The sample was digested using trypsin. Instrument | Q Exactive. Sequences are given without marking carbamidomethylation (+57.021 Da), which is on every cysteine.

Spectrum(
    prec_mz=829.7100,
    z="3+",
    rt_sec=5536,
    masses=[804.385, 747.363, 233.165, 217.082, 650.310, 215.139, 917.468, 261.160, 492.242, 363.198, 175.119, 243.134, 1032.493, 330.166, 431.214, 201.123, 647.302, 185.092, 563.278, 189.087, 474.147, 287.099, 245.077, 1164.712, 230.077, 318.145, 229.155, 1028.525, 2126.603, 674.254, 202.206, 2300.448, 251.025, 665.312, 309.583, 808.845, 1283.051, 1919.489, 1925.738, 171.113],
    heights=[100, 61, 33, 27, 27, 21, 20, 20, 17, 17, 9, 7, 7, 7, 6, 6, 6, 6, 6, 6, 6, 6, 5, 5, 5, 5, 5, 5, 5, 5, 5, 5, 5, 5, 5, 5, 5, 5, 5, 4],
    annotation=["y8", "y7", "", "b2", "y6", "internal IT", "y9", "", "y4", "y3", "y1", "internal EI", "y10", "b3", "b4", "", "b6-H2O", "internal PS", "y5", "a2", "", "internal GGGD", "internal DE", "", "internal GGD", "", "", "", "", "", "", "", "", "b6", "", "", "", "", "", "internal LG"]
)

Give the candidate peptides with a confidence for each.
SEITSFFDLGGGDEDLGPSAESTR 99%

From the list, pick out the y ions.
y1, y3, y4, y5, y6, y7, y8, y9 and y10.

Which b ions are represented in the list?
b2, b3, b4 and b6.